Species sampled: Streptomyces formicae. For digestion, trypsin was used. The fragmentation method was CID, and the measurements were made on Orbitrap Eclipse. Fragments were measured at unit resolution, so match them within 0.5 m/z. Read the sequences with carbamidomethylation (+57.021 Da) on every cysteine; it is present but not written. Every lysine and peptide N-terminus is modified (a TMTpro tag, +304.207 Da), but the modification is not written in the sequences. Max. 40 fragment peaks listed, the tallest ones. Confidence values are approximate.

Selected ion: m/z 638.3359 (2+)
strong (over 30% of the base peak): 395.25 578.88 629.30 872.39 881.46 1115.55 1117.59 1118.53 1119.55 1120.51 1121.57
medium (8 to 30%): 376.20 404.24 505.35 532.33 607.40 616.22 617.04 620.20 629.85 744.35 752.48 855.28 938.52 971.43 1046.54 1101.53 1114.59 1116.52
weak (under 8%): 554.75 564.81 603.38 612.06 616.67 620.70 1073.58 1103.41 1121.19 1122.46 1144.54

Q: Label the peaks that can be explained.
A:
a1 376.20
y3 395.25
b1 404.24
b2 532.33
prec-H2O^2+ 629.30
y6 744.35
b4 752.48
y7-NH3 855.28
y7 872.39
b5 881.46
b6 938.52
a7 1073.58
b7 1101.53

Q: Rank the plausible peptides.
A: VQGYEGYR (almost certain)